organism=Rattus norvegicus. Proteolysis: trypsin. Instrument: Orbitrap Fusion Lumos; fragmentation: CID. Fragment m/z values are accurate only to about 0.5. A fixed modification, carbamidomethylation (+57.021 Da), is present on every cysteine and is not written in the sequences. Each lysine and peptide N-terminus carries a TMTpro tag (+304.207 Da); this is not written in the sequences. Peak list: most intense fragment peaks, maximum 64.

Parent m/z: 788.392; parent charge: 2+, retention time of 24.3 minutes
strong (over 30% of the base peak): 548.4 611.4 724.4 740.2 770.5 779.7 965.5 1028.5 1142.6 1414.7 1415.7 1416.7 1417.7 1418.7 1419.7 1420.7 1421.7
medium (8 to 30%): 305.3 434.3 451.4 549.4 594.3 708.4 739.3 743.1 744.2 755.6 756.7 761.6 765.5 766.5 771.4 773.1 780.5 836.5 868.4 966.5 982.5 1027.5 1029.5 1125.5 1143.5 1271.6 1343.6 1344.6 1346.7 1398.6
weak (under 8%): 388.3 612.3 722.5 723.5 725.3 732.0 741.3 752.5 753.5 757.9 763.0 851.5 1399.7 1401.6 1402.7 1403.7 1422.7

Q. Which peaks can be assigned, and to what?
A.
y1 451.4
y2 611.4
y4 868.4
y5 982.5
y6 1142.6
b1 434.3
b2 594.3
b3 708.4
b4 836.5
b5 965.5
b6 1125.5
y3-H2O 722.5
y3-NH3 723.5
y4-NH3 851.5
precursor-H2O^2 779.7
y2 iso1 612.3
b5 iso1 966.5
y6 iso1 1143.5

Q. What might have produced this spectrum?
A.
  ECNQECK 0.99